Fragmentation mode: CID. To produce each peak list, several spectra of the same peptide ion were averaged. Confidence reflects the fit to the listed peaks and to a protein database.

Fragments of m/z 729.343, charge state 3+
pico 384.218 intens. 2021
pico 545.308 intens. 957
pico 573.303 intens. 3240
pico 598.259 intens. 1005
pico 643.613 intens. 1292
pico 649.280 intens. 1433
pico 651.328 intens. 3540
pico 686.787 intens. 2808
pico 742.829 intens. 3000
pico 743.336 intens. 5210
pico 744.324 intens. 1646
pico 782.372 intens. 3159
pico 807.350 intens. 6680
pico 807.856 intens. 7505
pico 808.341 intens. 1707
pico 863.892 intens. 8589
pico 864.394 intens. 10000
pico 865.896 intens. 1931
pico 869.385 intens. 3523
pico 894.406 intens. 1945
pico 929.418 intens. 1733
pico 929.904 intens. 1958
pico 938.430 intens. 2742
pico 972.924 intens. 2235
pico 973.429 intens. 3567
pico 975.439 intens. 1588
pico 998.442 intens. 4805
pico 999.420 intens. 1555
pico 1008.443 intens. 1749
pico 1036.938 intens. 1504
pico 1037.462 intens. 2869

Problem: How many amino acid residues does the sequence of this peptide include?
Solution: Peptide length = 20 residues.

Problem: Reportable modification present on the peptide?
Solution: Affirmative: carbamidomethylation on C9.

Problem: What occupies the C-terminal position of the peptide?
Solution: R = arginine.

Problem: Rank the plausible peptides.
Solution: LGASMLELC[Carbamidomethyl]NVESMGPHGQR
Reliability: 0.99

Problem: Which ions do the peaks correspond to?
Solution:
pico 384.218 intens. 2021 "n/a"
pico 545.308 intens. 957 "a6"
pico 573.303 intens. 3240 "b6"
pico 598.259 intens. 1005 "n/a"
pico 643.613 intens. 1292 "n/a"
pico 649.280 intens. 1433 "n/a"
pico 651.328 intens. 3540 "y6"
pico 686.787 intens. 2808 "n/a"
pico 742.829 intens. 3000 "y13++"
pico 743.336 intens. 5210 "y13++ M+1"
pico 744.324 intens. 1646 "n/a"
pico 782.372 intens. 3159 "y7"
pico 807.350 intens. 6680 "y14++"
pico 807.856 intens. 7505 "y14++ M+1"
pico 808.341 intens. 1707 "n/a"
pico 863.892 intens. 8589 "y15++"
pico 864.394 intens. 10000 "y15++ M+1"
pico 865.896 intens. 1931 "n/a"
pico 869.385 intens. 3523 "y8"
pico 894.406 intens. 1945 "n/a"
pico 929.418 intens. 1733 "y16++"
pico 929.904 intens. 1958 "y16++ M+1"
pico 938.430 intens. 2742 "n/a"
pico 972.924 intens. 2235 "y17++"
pico 973.429 intens. 3567 "y17++ M+1"
pico 975.439 intens. 1588 "b9"
pico 998.442 intens. 4805 "y9"
pico 999.420 intens. 1555 "y18-H2O++"
pico 1008.443 intens. 1749 "y18++"
pico 1036.938 intens. 1504 "y19++"
pico 1037.462 intens. 2869 "n/a"

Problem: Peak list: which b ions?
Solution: b6 and b9.

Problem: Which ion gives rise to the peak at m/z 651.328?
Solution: The signal at m/z 651.328 is annotated y6: the last 6 residues (GPHGQR), charge 1+.